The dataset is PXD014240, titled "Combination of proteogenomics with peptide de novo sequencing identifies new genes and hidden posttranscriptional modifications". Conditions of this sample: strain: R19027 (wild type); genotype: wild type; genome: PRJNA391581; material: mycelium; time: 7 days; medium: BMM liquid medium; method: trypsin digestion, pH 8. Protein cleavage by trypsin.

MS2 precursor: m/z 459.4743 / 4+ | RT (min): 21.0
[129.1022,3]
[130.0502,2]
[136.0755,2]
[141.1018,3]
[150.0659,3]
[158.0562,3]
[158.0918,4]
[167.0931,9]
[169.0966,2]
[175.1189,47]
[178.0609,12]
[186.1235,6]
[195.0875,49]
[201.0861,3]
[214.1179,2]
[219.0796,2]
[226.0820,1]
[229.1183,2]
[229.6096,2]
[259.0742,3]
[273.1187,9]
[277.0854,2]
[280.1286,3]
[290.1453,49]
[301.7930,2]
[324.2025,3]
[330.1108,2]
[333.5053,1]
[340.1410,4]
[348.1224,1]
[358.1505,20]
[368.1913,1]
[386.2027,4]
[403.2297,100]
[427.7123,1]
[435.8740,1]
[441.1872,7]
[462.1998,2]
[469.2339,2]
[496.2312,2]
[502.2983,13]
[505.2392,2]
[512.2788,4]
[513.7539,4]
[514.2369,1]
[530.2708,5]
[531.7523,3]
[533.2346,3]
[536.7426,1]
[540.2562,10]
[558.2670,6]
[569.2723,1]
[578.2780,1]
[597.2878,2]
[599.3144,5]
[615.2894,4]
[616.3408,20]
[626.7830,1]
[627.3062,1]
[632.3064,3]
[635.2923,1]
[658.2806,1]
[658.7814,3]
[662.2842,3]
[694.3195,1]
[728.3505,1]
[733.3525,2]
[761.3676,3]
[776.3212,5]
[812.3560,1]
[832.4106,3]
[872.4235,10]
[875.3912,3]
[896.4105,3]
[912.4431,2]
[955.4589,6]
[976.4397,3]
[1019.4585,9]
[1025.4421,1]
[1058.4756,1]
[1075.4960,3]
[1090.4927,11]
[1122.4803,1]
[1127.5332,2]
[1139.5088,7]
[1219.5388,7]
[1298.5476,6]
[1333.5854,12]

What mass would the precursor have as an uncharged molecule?
With 1.00728 as the proton mass, (m/z − 1.00728) × 4 = 1833.868 Da.

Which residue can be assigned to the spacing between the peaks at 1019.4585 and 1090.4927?
Gap of 71.0342 observed, consistent with residue mass 71.0371 for alanine (A).

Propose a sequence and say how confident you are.
GHYTVGKEM(+15.99)AENVLDR
Match confidence: 99%

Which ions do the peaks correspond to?
175.1189 y1, 290.1453 y2, 403.2297 y3, 502.2983 y4, 616.3408 y5, 195.0875 b2, 358.1505 b3, 558.2670 b5, 615.2894 b6, 872.4235 b8, 1019.4585 b9, 1090.4927 b10, 1219.5388 b11, 1333.5854 b12, 158.0918 y1-NH3, 273.1187 y2-NH3, 386.2027 y3-NH3, 599.3144 y5-NH3, 728.3505 y6-NH3, 340.1410 b3-H2O, 441.1872 b4-H2O, 540.2562 b5-H2O, 427.7123 b8-H2O++, 955.4589 b9-CH4SO, 536.7426 b10-H2O++, 658.7814 b12-NH3++, 167.0931 a2, 530.2708 a5, 186.1235 internal-GK, 201.0861 internal-AE, 214.1179 internal-NV, 219.0796 internal-M(+15.99)A, 229.1183 internal-LD, 259.0742 internal-EM(+15.99)-H2O, 277.0854 internal-EM(+15.99), 330.1108 internal-EM(+15.99)A-H2O, 348.1224 internal-EM(+15.99)A, 462.1998 internal-GKEM(+15.99), 136.0755 immonium Y

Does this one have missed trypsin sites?
1, namely after K7.

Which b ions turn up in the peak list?
b2, b3, b5, b6, b8, b9, b10, b11 and b12.

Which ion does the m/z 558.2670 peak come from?
The ion b5 gives the peak at m/z 558.2670; it corresponds to the first 5 residues (GHYTV), charge 1+.

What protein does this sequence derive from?
Tubulin alpha chain (SMACR_04628, A0A8S9A4Y9), residues 107 to 122.